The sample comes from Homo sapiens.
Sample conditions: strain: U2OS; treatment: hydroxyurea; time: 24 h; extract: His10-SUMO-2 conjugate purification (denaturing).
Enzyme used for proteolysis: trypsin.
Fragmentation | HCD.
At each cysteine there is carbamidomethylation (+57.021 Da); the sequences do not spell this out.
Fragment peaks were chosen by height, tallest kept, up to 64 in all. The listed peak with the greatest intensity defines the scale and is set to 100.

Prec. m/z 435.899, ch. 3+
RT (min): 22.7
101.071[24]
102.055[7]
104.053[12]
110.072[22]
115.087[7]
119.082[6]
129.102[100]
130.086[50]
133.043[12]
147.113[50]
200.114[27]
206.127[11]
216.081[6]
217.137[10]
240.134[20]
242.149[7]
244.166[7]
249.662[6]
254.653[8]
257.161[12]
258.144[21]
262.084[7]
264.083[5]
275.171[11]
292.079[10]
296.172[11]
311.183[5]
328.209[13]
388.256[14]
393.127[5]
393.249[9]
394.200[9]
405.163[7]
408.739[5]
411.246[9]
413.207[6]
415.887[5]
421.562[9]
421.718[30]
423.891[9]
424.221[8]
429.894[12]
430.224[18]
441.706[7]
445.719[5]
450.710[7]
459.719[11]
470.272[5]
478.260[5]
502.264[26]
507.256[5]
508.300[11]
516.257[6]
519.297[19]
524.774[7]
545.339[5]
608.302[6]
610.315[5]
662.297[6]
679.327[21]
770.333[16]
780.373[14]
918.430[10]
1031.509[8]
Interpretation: [Carbamyl]-RKPTTCMLQK 0.99
Formula: C53H96N18O16S2
Calculated mass: 1304.6693 Da
Share of listed intensity explained: 66%
Backbone bonds with an ion: 8 of 9
Order not shown by the fragments: P3-T4
Fragment ions: y1 147.113, y2 275.171, y3 388.256, y4 519.297, y5 679.327, y6 780.373, b1 200.114, b2 328.209, b6++ 394.200, b7 918.430, b7++ 459.719, b8 1031.509, b8++ 516.257, y1-H2O 129.102, y1-NH3 130.086, y2-H2O 257.161, y2-NH3 258.144, y5-NH3 662.297, b2-NH3 311.183, b4-H2O 508.300, b4-H2O++ 254.653, b7-H2O++ 450.710, b8-H2O++ 507.256, parent-H2O+++ 429.894, parent-NH3+++ 430.224, internal LQ 242.149, internal TC 262.084, internal CM-CO 264.083, internal CM 292.079, internal TCM 393.127, internal CML 405.163, immonium Q 101.071, immonium M 104.053, immonium C(cam) 133.043